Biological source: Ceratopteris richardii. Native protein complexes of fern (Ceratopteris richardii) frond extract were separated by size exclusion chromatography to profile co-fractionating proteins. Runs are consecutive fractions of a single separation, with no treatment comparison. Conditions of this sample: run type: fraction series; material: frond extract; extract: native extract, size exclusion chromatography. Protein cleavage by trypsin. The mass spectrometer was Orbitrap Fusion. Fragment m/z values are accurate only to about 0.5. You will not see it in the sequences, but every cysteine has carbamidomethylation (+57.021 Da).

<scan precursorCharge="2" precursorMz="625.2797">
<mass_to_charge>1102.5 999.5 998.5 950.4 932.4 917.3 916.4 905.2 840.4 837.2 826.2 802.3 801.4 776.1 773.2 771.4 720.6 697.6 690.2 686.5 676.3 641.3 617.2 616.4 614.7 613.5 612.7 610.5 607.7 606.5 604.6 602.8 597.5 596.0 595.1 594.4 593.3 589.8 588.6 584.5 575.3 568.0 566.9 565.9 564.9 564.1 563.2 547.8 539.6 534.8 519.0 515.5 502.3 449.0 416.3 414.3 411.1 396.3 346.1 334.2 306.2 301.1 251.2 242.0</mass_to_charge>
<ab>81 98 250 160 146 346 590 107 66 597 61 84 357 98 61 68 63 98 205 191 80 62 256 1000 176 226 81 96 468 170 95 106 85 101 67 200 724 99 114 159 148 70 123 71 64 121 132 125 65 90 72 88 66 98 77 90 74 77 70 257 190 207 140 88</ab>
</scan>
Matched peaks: 301.1 -> y3 +GPK, 414.3 -> y4 +L, 686.5 -> y7 +GNT, 801.4 -> y8 +D, 916.4 -> y9 +D, 1102.5 -> y10 +W, 334.2 -> b2 +M[+15.9949]W, 449.0 -> b3 +D, 396.3 -> y4-18, 932.4 -> b8-17, 306.2 -> a2 or y6-18(2+), 616.4 -> precursor-18(2+), 802.3 -> y8 M+1, 917.3 -> y9 M+1
Proposed sequence: M[+15.9949]WDDGNTLGPK (almost certain)
Modified residues: oxidation on M1; Elemental formula: C53H80N14O19S; Calculated mass: 1248.5445 Da; Error: +0.3 ppm; Intensity explained: 35%; Organism: Ceratopteris richardii